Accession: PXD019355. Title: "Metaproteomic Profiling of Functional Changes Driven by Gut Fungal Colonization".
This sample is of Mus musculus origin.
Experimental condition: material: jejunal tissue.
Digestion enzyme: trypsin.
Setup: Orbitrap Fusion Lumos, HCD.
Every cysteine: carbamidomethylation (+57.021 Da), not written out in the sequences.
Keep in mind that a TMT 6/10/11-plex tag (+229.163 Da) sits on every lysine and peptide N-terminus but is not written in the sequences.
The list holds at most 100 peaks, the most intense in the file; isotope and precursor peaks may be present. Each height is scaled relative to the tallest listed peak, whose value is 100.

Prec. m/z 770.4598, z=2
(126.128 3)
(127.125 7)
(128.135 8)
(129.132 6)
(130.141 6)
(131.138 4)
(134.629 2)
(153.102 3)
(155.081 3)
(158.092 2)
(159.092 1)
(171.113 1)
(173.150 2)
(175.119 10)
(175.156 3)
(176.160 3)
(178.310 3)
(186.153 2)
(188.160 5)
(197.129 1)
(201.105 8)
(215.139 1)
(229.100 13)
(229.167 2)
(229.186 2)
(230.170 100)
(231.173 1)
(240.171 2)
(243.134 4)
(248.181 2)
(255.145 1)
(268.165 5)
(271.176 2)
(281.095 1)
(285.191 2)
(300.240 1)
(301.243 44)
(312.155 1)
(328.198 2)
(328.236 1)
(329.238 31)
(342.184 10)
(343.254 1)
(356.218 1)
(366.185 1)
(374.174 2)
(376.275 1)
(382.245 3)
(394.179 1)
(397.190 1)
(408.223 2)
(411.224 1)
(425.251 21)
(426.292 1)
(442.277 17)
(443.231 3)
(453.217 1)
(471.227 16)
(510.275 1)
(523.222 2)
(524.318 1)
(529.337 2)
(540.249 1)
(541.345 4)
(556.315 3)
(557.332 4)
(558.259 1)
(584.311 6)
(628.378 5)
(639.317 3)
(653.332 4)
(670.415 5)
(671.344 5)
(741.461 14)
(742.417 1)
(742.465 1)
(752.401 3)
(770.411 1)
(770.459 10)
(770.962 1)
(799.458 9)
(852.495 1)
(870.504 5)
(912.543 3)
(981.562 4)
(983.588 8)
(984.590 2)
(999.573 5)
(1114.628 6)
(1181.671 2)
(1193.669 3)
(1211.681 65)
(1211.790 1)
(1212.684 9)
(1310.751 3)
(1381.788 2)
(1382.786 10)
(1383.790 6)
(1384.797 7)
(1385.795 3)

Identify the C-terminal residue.
It is arginine (R).

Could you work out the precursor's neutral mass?
1538.905 Da [(m/z − 1.00728) × 2].

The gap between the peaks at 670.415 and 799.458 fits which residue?
The gap amounts to 129.043; the matching residue is glutamate (E) at residue mass 129.043.

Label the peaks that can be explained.
126.13 tag reporter, 127.13 tag reporter, 128.14 tag reporter, 129.13 tag reporter, 130.14 tag reporter, 131.14 tag reporter, 155.08 internal PG, 158.09 y1-NH3, 171.11 internal GI, 175.12 y1, 197.13 internal VP, 201.11 internal PM-CO, 215.14 internal LE-CO, 229.10 internal PM, 230.17 intact tag, 231.17 intact tag isotope, 243.13 internal LE, 268.17 internal PGI, 271.18 y2-NH3, 301.24 a1, 328.20 y3-NH3, 329.24 b1, 342.18 internal PML, 356.22 internal LEL, 374.17 internal MLE, 425.25 y4-NH3, 426.29 b2, 442.28 y4, 471.23 internal PMLE, 524.32 y5-NH3, 529.34 a3, 541.35 y5, 557.33 b3, 584.31 internal PMLEL, 628.38 y6, 670.42 b4, 671.34 internal PMLELS, 741.46 y7, 742.47 y7 isotope, 770.46 p++, 770.96 p++ isotope, 799.46 b5, 852.50 y8-H2O, 870.50 y8, 912.54 b6, 981.56 b7-H2O, 983.59 y9, 984.59 y9 isotope, 999.57 b7, 1114.63 y10, 1193.67 y11-H2O, 1211.68 y11, 1212.68 y11 isotope

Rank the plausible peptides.
VPMLELSVPGIR 0.99